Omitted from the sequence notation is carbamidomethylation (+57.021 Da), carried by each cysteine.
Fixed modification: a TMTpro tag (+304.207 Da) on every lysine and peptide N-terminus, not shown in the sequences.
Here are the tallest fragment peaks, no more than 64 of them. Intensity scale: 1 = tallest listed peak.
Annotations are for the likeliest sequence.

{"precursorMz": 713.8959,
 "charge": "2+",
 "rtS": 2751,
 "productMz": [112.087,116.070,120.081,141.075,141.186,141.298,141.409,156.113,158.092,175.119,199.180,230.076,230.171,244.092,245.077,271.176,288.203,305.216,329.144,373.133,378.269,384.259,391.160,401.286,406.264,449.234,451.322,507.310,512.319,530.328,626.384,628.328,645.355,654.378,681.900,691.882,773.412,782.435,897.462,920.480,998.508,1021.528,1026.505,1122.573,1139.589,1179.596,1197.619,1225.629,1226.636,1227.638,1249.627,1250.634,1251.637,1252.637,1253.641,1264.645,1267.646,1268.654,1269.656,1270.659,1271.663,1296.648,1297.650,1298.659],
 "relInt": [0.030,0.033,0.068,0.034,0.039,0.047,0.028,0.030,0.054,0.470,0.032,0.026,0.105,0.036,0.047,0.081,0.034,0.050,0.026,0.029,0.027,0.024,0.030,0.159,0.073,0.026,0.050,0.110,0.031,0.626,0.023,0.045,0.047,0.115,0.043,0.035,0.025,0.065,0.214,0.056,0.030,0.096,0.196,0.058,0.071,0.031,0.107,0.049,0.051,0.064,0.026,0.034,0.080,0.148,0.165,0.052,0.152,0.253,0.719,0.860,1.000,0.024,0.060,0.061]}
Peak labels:
y(4): 530.328
y(1): 175.119
b(5): 897.462
b(6): 1026.505
y(3): 401.286
b(3): 654.378
b(2): 507.310
y(8): 1021.528
y(2)-NH3: 271.176
b(1): 406.264
b(7): 1139.589
imm F: 120.081
b(4): 782.435
y(7): 920.480
y(1)-NH3: 158.092
intact tag: 305.216
y(5): 645.355
y(5)-NH3: 628.328
y(2): 288.203
y(4)-H2O: 512.319
FQD internal: 391.160
imm R-NH3: 112.087
a(6): 998.508
QDE internal: 373.133
a(1): 378.269
y(6): 773.412
y(3)-NH3: 384.259
a(3): 626.384
Peptide call: TTFQDELIR (prob. 99%)
Chemical formula: C57[13C]7H104N14[15N]2O20 | Matched intensity: 38% | Neutral mass: 1425.777 Da

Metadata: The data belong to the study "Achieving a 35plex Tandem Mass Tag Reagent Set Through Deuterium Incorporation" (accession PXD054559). Sampled organism(s): Homo sapiens. Sample details: material: cells. Digested with trypsin. The fragments were produced by HCD.